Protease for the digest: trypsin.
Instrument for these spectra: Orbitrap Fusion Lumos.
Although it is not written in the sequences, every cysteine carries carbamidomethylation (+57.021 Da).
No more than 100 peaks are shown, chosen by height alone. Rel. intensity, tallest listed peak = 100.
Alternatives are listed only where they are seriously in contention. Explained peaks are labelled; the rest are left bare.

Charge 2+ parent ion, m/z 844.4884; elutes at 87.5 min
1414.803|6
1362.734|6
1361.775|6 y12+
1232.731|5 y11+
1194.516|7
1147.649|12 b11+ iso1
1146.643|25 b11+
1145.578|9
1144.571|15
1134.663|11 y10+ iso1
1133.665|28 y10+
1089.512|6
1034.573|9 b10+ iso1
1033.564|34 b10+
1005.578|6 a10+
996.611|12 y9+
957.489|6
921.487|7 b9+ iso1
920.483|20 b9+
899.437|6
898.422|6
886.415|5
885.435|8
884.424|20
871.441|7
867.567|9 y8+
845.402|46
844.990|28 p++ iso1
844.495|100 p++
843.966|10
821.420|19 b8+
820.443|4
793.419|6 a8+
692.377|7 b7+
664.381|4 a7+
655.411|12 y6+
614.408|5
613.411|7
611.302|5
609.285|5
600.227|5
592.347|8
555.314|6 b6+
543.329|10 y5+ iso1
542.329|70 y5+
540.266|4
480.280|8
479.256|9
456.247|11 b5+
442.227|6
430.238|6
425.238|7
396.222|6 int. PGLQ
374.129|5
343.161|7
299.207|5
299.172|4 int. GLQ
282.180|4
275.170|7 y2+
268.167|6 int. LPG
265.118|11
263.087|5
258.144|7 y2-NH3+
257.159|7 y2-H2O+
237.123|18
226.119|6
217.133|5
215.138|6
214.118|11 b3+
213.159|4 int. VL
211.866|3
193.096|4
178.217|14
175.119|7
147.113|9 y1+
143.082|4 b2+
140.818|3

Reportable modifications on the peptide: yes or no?
No modification to report.

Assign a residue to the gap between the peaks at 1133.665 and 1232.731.
The two peaks differ by 99.066; this matches valine (V), residue mass 99.068.

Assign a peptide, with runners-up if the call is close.
1) AAAIEVHEVLLPGLQK [99%]